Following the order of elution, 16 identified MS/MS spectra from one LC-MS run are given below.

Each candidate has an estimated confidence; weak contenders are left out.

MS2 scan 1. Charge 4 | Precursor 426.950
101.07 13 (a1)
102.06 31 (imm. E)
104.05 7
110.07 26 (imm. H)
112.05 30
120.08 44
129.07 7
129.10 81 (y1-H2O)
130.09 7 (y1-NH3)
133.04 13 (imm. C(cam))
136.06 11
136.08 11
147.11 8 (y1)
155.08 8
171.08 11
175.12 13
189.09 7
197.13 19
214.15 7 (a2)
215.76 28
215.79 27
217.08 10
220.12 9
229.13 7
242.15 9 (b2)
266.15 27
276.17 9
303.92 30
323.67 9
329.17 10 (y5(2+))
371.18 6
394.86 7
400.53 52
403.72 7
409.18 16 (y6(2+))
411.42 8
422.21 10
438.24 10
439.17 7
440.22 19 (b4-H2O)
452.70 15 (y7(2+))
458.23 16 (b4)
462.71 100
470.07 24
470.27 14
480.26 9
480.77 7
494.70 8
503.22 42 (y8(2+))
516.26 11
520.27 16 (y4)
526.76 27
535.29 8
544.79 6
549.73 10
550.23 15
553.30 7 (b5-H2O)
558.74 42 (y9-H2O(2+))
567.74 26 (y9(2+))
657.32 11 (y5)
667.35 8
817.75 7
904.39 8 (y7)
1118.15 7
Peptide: QIESIETSC[Carbamidomethyl]HGC[Carbamidomethyl]RK - 0.99
Formula: C67H113N23O25S2
Monoisotopic mass: 1703.7719 Da
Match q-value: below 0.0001
Source protein: E3 ubiquitin-protein ligase RNF114 (Rnf114, Q9ET26)
Position in protein: 84-97
Precursor neutral mass: 1703.771 Da
Stretches of unproven order: Q1-I2, E3-S4, G11-R13

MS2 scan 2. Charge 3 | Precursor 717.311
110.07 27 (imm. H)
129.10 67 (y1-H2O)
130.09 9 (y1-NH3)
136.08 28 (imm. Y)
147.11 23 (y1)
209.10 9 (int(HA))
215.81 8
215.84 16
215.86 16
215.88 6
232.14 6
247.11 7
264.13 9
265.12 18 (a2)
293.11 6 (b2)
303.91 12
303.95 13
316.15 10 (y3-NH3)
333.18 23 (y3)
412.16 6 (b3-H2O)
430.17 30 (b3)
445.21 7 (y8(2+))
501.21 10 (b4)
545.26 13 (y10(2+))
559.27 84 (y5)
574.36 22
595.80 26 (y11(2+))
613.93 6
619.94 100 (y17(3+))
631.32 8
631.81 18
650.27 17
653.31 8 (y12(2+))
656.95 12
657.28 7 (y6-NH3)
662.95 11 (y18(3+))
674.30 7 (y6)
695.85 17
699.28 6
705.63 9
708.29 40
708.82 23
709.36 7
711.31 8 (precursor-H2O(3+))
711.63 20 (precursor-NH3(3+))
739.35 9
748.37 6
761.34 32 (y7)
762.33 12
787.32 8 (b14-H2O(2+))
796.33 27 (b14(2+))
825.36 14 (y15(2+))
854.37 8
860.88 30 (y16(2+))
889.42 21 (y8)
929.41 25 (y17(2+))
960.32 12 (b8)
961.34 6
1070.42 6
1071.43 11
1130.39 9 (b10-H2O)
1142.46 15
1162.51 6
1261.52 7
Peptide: YEHANDDDTSLKSDPEGEK - 0.99
Formula: C88H132N24O39
Monoisotopic mass: 2148.9084 Da
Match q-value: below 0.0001
Source protein: Pyridoxal-dependent decarboxylase domain-containing protein 1 (Pdxdc1, Q99K01)
Position in protein: 525-543
Precursor neutral mass: 2148.911 Da
Stretches of unproven order: N5-D7, S10-L11, P15-E16, G17-E18

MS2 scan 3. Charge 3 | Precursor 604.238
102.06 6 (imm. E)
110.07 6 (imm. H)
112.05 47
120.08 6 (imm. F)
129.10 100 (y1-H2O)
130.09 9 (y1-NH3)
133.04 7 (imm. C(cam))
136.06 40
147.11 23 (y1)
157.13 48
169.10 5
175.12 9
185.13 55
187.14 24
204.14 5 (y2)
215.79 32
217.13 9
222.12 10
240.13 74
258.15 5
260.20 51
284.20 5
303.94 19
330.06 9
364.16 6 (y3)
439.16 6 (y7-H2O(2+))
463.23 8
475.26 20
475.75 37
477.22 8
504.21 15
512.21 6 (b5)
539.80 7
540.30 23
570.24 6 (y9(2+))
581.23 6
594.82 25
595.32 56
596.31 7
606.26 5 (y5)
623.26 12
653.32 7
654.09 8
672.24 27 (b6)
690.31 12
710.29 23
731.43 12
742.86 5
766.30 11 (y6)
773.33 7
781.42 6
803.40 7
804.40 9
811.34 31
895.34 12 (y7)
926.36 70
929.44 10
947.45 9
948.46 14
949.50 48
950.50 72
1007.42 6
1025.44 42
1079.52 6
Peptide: THTGDC[Carbamidomethyl]PFEC[Carbamidomethyl]NQC[Carbamidomethyl]GK - 0.90
Formula: C71H107N23O27S3
Monoisotopic mass: 1809.6869 Da
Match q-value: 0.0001
Source protein: Zinc finger protein 37 (Zfp37, P17141)
Position in protein: 472-486
Precursor neutral mass: 1809.692 Da
Stretches of unproven order: T1-D5, P7-F8, N11-Q12

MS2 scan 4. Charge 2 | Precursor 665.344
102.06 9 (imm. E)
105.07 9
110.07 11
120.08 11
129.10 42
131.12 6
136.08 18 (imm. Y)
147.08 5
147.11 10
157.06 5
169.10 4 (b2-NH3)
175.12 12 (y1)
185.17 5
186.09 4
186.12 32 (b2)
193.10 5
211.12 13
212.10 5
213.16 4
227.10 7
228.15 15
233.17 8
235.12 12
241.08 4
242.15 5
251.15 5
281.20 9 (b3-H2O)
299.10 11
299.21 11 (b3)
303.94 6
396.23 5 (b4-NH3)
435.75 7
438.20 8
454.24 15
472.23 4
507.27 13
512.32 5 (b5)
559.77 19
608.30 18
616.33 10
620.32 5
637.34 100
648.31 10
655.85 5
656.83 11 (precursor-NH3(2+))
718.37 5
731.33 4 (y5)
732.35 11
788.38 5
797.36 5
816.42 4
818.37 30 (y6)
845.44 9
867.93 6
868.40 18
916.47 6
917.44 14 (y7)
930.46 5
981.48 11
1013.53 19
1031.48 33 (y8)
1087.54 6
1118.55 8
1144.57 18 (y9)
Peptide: GKINVSEYTYR - 0.99
Formula: C59H92N16O19
Monoisotopic mass: 1328.6725 Da
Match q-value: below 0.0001
Source protein: Guanylate cyclase soluble subunit beta-1 (Gucy1b1, O54865)
Position in protein: 560-570
Precursor neutral mass: 1328.673 Da
Stretches of unproven order: G1-K2, E7-Y10
Likely also present: DPHLAC[Carbamidomethyl]VAYER (2+, m/z 665.81): 797.36 -> y6, 868.40 -> y7, 981.48 -> y8, 1118.55 -> y9

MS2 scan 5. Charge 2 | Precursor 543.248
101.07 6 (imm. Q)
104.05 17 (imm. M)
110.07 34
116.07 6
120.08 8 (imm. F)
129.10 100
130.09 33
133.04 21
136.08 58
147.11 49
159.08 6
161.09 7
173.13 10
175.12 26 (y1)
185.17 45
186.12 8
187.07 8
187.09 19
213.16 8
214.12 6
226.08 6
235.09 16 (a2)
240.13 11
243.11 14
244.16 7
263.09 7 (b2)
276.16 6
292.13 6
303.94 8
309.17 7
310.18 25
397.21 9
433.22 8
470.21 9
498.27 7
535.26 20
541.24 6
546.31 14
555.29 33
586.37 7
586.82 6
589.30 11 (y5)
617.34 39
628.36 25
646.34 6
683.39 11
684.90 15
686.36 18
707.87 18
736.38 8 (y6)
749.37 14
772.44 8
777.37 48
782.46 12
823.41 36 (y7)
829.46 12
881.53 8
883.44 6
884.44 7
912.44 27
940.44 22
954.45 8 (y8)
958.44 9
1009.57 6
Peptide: MMSFTQNAR - 0.90
Formula: C44H72N14O14S2
Monoisotopic mass: 1084.4794 Da
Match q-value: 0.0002
Source protein: Protein diaphanous homolog 2 (Diaph2, O70566)
Position in protein: 944-952
Precursor neutral mass: 1084.481 Da
Stretches of unproven order: T5-A8

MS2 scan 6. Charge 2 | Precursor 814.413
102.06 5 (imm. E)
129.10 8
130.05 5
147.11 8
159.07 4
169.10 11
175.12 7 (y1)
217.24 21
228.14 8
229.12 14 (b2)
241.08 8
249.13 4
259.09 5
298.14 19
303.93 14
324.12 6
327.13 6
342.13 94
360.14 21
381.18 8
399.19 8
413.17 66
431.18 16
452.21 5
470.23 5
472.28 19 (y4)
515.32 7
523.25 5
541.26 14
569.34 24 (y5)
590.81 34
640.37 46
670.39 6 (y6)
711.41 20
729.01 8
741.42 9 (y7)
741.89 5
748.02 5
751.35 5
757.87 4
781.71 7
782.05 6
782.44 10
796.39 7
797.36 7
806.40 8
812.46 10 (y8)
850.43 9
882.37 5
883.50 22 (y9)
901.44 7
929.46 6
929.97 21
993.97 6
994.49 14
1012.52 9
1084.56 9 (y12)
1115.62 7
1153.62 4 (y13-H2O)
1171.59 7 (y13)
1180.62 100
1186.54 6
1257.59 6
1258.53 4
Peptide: VEVESGGSAAATPPLSR - 0.90
Formula: C68H114N20O26
Monoisotopic mass: 1626.8213 Da
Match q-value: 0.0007
Source protein: TSC22 domain family protein 4 (Tsc22d4, Q9EQN3)
Position in protein: 212-228
Precursor neutral mass: 1626.811 Da
Stretches of unproven order: V1-E2, V3-E4, G6-S8, P14-S16

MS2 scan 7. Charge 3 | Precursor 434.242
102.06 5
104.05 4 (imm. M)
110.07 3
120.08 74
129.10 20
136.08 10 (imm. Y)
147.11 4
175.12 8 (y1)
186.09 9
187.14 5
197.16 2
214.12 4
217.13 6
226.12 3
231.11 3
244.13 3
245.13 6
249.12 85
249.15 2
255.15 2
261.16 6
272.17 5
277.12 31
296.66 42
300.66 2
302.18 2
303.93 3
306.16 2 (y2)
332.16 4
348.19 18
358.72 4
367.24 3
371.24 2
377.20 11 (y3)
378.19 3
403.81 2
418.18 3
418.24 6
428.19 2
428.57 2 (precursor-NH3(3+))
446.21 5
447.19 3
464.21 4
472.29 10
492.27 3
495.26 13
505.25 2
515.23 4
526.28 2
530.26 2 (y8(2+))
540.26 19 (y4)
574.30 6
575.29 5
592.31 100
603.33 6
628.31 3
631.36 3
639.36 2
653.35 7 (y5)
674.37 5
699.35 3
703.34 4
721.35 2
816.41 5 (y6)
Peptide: KIDKYLYAMR - 0.90
Formula: C60H97N15O15S
Monoisotopic mass: 1299.7009 Da
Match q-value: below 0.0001
Source protein: Hexokinase-1 (Hk1, P17710)
Position in protein: 77-86
Precursor neutral mass: 1299.704 Da
Stretches of unproven order: K1-I2, D3-K4
Likely also present: KC[Carbamidomethyl]EPIAMTVPR (3+, m/z 434.56): 272.17 -> y2, 371.24 -> y3, 418.18 -> b3, 472.29 -> y4, 515.23 -> b4, 603.33 -> y5, 628.31 -> b5, 674.37 -> y6, 699.35 -> b6

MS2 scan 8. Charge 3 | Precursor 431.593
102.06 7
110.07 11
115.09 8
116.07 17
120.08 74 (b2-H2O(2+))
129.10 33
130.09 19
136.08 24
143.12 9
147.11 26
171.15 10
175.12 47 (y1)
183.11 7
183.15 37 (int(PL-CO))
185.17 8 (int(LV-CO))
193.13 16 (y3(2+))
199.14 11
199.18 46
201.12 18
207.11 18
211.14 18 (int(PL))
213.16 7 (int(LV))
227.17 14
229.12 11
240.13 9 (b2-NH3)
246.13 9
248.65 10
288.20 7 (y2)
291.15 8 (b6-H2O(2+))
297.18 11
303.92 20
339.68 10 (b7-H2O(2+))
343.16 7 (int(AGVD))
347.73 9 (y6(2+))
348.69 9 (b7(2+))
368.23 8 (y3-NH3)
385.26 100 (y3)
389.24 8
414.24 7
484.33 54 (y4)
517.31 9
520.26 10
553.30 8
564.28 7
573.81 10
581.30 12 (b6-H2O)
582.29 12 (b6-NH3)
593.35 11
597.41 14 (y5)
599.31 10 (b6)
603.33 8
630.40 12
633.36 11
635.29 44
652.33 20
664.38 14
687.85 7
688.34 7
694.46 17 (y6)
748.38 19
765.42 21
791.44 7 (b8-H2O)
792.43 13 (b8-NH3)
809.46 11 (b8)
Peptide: QKAGVDPLVPLR - 0.99
Formula: C58H101N17O16
Monoisotopic mass: 1291.7612 Da
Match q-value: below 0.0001
Source protein: N-acetyl-D-glucosamine kinase (Nagk, Q9QZ08)
Position in protein: 58-69
Precursor neutral mass: 1291.757 Da
Stretches of unproven order: Q1-D6

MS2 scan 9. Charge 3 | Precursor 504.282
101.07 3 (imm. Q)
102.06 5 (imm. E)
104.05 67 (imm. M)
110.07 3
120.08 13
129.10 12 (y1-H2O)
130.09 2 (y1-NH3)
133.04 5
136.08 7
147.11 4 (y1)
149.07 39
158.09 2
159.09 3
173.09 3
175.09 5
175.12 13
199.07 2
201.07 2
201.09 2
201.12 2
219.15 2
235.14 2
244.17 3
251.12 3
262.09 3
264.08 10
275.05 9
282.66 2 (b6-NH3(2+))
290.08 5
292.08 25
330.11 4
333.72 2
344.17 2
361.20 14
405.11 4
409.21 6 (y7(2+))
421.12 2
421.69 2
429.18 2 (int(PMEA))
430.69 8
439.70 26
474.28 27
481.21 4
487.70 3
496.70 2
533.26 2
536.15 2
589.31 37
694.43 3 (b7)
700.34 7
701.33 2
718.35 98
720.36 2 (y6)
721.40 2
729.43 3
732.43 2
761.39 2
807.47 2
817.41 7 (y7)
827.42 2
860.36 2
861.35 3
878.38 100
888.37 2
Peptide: LKGQGPLPMEAIEK - 0.90
Formula: C67H115N17O20S
Monoisotopic mass: 1509.8225 Da
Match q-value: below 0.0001
Source protein: Coiled-coil and C2 domain-containing protein 1A (Cc2d1a, Q8K1A6)
Position in protein: 62-75
Precursor neutral mass: 1509.824 Da
Stretches of unproven order: L1-L7, M9-E13
Likely also present: MC[Carbamidomethyl]EDLWR (2+, m/z 505.22): 175.12 -> y1, 292.08 -> b2, 361.20 -> y2, 421.12 -> b3, 474.28 -> y3, 536.15 -> b4, 589.31 -> y4, 718.35 -> y5, 878.38 -> y6

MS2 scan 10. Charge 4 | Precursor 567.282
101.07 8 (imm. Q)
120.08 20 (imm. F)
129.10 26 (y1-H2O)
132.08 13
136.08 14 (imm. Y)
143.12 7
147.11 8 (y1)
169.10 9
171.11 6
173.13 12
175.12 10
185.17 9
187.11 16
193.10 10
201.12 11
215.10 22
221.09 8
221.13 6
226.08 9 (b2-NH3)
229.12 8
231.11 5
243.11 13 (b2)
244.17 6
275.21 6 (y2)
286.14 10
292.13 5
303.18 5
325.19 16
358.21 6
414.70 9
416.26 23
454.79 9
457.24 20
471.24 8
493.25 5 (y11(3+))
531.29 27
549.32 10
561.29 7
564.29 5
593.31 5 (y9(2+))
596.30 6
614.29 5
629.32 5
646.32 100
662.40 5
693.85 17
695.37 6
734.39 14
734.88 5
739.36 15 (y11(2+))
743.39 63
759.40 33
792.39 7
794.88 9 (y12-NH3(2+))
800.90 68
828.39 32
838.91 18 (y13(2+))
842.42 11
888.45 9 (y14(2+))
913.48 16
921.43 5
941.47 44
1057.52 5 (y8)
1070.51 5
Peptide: NQFTVAQYEKFEEDYVKK - 0.90
Formula: C104H152N24O33
Monoisotopic mass: 2265.0954 Da
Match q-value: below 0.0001
Source protein: Sulfotransferase 1 family member D1 (Sult1d1, Q3UZZ6)
Position in protein: 266-283
Precursor neutral mass: 2265.099 Da
Stretches of unproven order: N1-Q2, F3-T4, A6-Q7, Y8-E9, F11-V16
Likely also present: VDVERDNLIDDLQR (3+, m/z 567.29): 175.12 -> y1, 215.10 -> b2, 303.18 -> y2, 416.26 -> y3, 531.29 -> y4, 646.32 -> y5, 759.40 -> y6, 828.39 -> b7, 941.47 -> b8

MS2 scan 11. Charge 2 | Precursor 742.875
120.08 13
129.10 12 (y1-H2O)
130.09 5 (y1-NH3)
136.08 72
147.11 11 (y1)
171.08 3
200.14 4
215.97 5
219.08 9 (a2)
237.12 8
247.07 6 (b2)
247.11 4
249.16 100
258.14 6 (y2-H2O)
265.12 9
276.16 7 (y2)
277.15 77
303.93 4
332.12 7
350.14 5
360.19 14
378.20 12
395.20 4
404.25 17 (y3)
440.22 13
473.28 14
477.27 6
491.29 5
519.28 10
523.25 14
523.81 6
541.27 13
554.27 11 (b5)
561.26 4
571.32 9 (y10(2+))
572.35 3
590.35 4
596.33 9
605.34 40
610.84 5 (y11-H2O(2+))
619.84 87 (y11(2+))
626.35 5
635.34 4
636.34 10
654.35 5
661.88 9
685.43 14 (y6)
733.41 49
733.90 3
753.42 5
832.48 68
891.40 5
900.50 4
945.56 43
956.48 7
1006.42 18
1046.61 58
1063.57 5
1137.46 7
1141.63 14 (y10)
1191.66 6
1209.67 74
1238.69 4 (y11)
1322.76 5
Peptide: DMPPLMDPALKEK - 0.90
Formula: C65H109N15O20S2
Monoisotopic mass: 1483.7415 Da
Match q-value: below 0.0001
Source protein: Glutathione S-transferase theta-3 (Gstt3, Q99L20)
Position in protein: 219-231
Precursor neutral mass: 1483.735 Da
Stretches of unproven order: D1-M2, P4-L5, M6-D7, P8-L10
Likely also present: YLYTLVITDKEK (2+, m/z 743.41): 277.15 -> b2, 440.22 -> b3, 519.28 -> y4, 541.27 -> b4, 654.35 -> b5, 733.41 -> y6, 753.42 -> b6, 832.48 -> y7, 945.56 -> y8, 1046.61 -> y9, 1209.67 -> y10, 1322.76 -> y11

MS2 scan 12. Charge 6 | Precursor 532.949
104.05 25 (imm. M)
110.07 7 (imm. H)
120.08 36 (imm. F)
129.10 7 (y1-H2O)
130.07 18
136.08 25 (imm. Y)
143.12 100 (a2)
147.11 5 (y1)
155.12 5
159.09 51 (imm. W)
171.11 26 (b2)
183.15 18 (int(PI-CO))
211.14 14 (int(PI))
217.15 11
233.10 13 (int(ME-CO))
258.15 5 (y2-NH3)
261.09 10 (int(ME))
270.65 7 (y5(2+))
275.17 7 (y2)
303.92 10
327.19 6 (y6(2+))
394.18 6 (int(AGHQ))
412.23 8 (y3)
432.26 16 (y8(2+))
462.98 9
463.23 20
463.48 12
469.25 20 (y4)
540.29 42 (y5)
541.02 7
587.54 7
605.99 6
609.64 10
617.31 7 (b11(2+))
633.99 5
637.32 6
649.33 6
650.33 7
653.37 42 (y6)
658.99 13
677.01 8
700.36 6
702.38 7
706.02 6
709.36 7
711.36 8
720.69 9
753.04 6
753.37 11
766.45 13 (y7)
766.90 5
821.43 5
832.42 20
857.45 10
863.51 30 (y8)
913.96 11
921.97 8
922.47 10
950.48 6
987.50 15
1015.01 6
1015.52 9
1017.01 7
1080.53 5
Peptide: AVMEALREEGFPIRPHYFWPLLAGHQK - 0.90
Formula: C150H222N40O36S
Monoisotopic mass: 3191.6491 Da
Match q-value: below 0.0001
Source protein: Leucine-rich PPR motif-containing protein, mitochondrial (Lrpprc, Q6PB66)
Position in protein: 424-450
Precursor neutral mass: 3191.650 Da
Stretches of unproven order: A1-V2, M3-F11, P12-W19

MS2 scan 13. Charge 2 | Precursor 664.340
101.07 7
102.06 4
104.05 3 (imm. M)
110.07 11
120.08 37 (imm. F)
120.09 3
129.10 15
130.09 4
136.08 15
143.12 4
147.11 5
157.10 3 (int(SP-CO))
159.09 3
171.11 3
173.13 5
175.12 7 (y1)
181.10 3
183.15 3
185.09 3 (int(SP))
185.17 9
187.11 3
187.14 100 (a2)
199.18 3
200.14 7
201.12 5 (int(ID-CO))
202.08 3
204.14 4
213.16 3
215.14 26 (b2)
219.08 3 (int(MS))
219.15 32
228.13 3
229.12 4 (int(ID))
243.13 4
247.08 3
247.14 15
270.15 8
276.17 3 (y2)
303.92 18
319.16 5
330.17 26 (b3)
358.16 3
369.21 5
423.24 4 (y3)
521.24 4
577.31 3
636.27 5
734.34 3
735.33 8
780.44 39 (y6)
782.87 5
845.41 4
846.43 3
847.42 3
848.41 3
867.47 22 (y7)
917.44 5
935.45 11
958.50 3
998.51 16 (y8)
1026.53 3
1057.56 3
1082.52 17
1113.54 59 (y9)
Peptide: TIDMSPFLFTR - 0.99
Formula: C61H94N14O17S
Monoisotopic mass: 1326.6642 Da
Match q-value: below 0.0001
Source protein: FAD-dependent oxidoreductase domain-containing protein 1 (Foxred1, Q3TQB2)
Position in protein: 464-474
Precursor neutral mass: 1326.665 Da
Stretches of unproven order: T1-I2, P6-L8

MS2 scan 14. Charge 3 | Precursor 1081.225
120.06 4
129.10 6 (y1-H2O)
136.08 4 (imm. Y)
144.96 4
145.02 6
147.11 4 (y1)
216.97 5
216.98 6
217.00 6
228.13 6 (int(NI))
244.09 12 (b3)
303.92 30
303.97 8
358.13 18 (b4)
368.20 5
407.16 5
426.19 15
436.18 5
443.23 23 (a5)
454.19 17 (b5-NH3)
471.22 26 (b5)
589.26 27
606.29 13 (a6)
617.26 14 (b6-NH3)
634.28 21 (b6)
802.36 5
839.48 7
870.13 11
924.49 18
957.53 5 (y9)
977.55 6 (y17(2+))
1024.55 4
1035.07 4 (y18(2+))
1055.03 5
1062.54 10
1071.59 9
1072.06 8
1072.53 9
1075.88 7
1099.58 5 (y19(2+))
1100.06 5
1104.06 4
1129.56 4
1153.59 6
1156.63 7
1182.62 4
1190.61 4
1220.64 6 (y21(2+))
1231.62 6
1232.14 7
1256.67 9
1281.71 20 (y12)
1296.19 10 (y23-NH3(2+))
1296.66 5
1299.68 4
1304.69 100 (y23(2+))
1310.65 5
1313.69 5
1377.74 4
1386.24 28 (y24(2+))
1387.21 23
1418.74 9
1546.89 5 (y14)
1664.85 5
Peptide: GGENIYPAELEDFFLKHPQVQEAQVVGVK - 0.90
Formula: C148H225N37O45
Monoisotopic mass: 3240.6455 Da
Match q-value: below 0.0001
Source protein: Medium-chain acyl-CoA ligase ACSF2, mitochondrial (Acsf2, Q8VCW8)
Position in protein: 516-544
Precursor neutral mass: 3240.653 Da
Stretches of unproven order: G1-E3, P7-A8, E9-L10, F13-L15, K16-H17, P18-V20, Q21-V28

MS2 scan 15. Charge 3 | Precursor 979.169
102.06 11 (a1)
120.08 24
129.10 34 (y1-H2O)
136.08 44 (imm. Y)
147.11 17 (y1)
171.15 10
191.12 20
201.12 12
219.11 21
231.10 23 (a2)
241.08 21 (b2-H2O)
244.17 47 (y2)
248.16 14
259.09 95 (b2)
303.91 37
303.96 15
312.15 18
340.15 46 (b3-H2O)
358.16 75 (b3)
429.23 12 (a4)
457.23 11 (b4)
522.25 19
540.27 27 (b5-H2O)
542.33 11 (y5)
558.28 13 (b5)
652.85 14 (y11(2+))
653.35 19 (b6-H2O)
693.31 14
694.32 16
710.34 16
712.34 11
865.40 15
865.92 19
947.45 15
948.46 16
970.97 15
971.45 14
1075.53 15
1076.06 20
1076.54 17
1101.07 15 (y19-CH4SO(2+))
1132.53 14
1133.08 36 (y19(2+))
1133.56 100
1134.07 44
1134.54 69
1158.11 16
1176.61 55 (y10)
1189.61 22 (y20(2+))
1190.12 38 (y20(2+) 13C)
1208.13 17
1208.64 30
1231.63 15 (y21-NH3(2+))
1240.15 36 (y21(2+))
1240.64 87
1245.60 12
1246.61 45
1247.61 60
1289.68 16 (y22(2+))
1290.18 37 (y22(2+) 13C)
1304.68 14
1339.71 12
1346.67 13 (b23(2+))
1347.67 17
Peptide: EEVVTIDTWM[Oxidation]QGLLKPTC[Carbamidomethyl]LYGQLPK - 0.90
Formula: C132H211N31O40S2
Monoisotopic mass: 2934.4871 Da
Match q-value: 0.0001
Precursor neutral mass: 2934.485 Da
Stretches of unproven order: D7-L14, P16-Y20, G21-L23

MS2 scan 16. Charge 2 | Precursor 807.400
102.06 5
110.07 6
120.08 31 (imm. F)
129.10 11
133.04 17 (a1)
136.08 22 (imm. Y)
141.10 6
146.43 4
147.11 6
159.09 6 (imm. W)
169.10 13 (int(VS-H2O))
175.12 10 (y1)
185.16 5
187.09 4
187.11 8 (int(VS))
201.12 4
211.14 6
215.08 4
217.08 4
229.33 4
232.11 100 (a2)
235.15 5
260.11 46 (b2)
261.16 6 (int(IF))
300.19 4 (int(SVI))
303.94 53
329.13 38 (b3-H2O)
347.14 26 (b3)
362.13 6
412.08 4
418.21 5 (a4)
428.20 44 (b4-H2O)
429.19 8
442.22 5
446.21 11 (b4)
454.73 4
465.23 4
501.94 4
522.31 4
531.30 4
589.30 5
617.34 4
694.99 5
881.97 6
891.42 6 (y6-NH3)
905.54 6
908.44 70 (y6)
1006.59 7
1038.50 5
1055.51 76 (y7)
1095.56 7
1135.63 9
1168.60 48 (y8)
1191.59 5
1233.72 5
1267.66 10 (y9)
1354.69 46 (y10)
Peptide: C[Carbamidomethyl]VSVIFPTWYWR - 0.99
Formula: C79H108N18O17S
Monoisotopic mass: 1612.7861 Da
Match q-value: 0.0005
Source protein: Mas-related G-protein coupled receptor member F (Mrgprf, Q8VCJ6)
Position in protein: 142-153
Precursor neutral mass: 1612.785 Da
Stretches of unproven order: C1-V2, P7-W11

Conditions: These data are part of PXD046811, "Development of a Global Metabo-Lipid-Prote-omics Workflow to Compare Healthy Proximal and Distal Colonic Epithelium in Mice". The origin of the sample is Mus musculus. The peptides result from digestion with trypsin. The instrument in this experiment was Q Exactive HF-X; ions were fragmented by HCD.